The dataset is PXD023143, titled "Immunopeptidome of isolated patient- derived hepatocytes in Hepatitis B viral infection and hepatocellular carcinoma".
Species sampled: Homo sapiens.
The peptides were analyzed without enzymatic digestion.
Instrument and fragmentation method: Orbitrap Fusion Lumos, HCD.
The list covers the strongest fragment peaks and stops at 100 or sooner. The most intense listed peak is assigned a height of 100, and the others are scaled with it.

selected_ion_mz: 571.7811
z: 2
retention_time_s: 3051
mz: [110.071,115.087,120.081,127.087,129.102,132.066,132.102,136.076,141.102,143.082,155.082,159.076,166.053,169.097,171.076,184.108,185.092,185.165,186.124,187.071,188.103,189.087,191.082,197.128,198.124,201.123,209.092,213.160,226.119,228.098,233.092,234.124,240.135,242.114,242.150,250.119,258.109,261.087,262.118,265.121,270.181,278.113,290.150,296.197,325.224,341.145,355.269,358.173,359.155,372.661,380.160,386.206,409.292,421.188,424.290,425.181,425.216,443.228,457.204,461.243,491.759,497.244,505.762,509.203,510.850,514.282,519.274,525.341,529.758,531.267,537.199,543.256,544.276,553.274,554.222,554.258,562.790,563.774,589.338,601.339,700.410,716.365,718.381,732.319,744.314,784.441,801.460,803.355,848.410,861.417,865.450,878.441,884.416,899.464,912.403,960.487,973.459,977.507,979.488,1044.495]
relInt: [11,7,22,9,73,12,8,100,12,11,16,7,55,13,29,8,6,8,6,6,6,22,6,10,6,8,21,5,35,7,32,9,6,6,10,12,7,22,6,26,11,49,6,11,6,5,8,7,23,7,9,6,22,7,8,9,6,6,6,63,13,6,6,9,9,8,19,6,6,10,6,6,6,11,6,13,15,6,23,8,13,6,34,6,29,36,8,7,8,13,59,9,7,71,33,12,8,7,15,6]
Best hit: YNFEKPVVM[+15.9949]
Confidence in the match: very strong, 99%
Not ruled out: n/a
Mods: oxidation on M9 | Formula: C53H79N11O15S | Monoisotopic mass: 1141.5478 Da | Precursor mass error: -0.1 ppm | Taxon: Homo sapiens | Observed mass: 1141.548 Da | Order not fixed by the main ion series: P6-V7
Fragment matches:
- imm. Y, 136.076
- y4, 461.243
- y7, 865.450
- y1, 166.053
- b2, 278.113
- y6, 718.381
- y2, 265.121
- y5, 589.338
- b2-NH3, 261.087
- imm. F, 120.081
- y8, 979.488
- b7-NH3, 861.417
- a2, 250.119
- b8-NH3, 960.487
- int. PVV, 296.197
- b7, 878.441
- b3, 425.181
- int. KPVV, 424.290
- y2-CH4SO, 201.123
- b8, 977.507
- b4, 554.222
- int. KPV, 325.224
- b4-NH3, 537.199
- y5-CH4SO, 525.341